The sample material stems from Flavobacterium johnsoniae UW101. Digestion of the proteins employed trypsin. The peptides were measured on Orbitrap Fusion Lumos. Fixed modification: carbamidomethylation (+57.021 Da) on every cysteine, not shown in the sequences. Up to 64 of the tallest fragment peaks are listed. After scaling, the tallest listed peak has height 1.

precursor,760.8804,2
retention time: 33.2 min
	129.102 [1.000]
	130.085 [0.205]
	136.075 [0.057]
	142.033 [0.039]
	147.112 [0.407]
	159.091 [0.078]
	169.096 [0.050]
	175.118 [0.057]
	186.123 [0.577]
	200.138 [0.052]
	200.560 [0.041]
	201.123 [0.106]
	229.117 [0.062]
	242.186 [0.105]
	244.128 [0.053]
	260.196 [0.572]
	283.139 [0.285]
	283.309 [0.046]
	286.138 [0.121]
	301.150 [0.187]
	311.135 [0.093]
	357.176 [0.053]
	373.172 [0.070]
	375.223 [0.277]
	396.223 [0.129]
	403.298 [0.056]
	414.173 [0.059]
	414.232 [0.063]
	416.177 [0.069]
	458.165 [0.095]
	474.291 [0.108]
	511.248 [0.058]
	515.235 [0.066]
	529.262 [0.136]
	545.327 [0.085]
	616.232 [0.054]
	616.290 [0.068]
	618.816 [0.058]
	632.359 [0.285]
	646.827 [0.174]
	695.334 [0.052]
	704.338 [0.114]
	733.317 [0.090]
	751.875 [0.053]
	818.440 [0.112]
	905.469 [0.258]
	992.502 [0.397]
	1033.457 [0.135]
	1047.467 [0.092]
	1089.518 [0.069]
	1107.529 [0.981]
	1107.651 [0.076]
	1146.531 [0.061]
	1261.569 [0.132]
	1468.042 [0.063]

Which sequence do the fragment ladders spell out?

The 2+ precursor ion, m/z 760.8804, has neutral mass 1519.746 Da.

For the y series, read from the C-terminus and start from water plus a proton (19.018):
y1 147.112: +128.094 = K
y2 260.196: +113.084 = L/I
y3 375.223: +115.027 = D
y4 474.291: +99.068 = V
y5 545.327: +71.036 = A
y6 632.359: +87.032 = S
y7 818.440: +186.081 = W
y8 905.469: +87.029 = S
y9 992.502: +87.033 = S
y10 1107.529: +115.027 = a mass that would fit D
The gap from the last y ion to the whole peptide (MH+) is 413.22, which corresponds to unidentified residues

b series read N-terminus first; origin at a proton (1.007):
b2 229.117: +228.110 = possibly D + L/I, or E + V, or M + P
b3 286.138: +57.021 = G
b4 414.232: +128.094 = K
b5 529.262: +115.030 = a mass that would fit D
b6 616.290: +87.028 = S
b? 1047.467: +431.177 = unidentified residues
b? 1146.531: +99.064 = V
b? 1261.569: +115.038 = D
Last b ion to whole peptide (MH+, less water): 241.17 = possibly K + L/I

Together the steps give [228.110]GK[115.030]SSWSAVDLK, with each open stretch written as its mass. Each L may be isoleucine.

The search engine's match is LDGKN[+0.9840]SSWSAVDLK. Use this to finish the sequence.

228.110: LD, 228.111 by calculation
115.030: N[+0.9840], 115.027 by calculation
Its calculated mass is 1519.752 Da, and the precursor gives 1519.746.

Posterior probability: 0.99
Fragment assignments:
y1-18	129.102
y1-17	130.085
y1	147.112
W immonium	159.091
internal GK	186.123
a2	201.123
b2	229.117
y2-18	242.186
internal KN[+0.9840]	244.128
y2	260.196
b3	286.138
internal DGK	301.150
internal SAVD	373.172
y3	375.223
b4-18	396.223
b4	414.232
internal DGKN[+0.9840]	416.177
y4	474.291
b5-18	511.248
b10-18^2	515.235
b5	529.262
y5	545.327
b6	616.290
y6	632.359
y12^2	646.827
y13-18^2	695.334
y13^2	704.338
p-18^2	751.875
y7	818.440
y8	905.469
y9	992.502
b10	1047.467
y10-18	1089.518
y10	1107.529
b11	1146.531
b12	1261.569